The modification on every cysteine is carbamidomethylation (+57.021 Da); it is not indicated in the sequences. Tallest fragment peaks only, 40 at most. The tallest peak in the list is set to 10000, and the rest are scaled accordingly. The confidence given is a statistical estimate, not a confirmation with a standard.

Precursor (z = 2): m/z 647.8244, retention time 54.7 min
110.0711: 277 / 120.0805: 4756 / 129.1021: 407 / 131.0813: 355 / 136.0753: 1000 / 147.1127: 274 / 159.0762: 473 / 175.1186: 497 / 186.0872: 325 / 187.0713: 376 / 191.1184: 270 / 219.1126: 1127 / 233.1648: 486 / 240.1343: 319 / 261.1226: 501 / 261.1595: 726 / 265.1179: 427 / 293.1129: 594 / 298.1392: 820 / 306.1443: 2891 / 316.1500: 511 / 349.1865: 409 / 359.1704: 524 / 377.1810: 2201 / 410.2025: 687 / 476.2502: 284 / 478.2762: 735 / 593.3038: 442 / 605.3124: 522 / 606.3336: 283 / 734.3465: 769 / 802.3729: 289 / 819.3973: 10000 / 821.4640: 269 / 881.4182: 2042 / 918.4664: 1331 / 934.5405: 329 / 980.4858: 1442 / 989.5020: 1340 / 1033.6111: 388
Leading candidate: SAFAVPEDVFGR [high, 99%]
PTMs: none
Calculated mass: 1293.6354 Da
Error: -0.9 ppm
Bond coverage: 7 of 11
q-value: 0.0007
Labelled peaks:
110.0711: 277 <n/a> / 120.0805: 4756 <Imm-F> / 129.1021: 407 <n/a> / 131.0813: 355 <a2> / 136.0753: 1000 <n/a> / 147.1127: 274 <n/a> / 159.0762: 473 <b2> / 175.1186: 497 <y1> / 186.0872: 325 <n/a> / 187.0713: 376 <n/a> / 191.1184: 270 <internal AF-CO> / 219.1126: 1127 <internal AF> / 233.1648: 486 <n/a> / 240.1343: 319 <n/a> / 261.1226: 501 <n/a> / 261.1595: 726 <n/a> / 265.1179: 427 <n/a> / 293.1129: 594 <n/a> / 298.1392: 820 <n/a> / 306.1443: 2891 <b3> / 316.1500: 511 <n/a> / 349.1865: 409 <a4> / 359.1704: 524 <b4-H2O> / 377.1810: 2201 <b4> / 410.2025: 687 <y7 2+> / 476.2502: 284 <b5> / 478.2762: 735 <y4> / 593.3038: 442 <y5> / 605.3124: 522 <n/a> / 606.3336: 283 <n/a> / 734.3465: 769 <n/a> / 802.3729: 289 <y7-NH3> / 819.3973: 10000 <y7> / 821.4640: 269 <n/a> / 881.4182: 2042 <n/a> / 918.4664: 1331 <y8> / 934.5405: 329 <n/a> / 980.4858: 1442 <n/a> / 989.5020: 1340 <y9> / 1033.6111: 388 <n/a>

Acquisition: Sample conditions: organism: Brassica napus; material: rapeseed protein isolate; extract: alkaline extraction, acid precipitation, soluble at pH 7.2, ultrafiltration 3 kDa. Proteolysis was carried out with trypsin. Measured on Orbitrap Exploris 480 (HCD).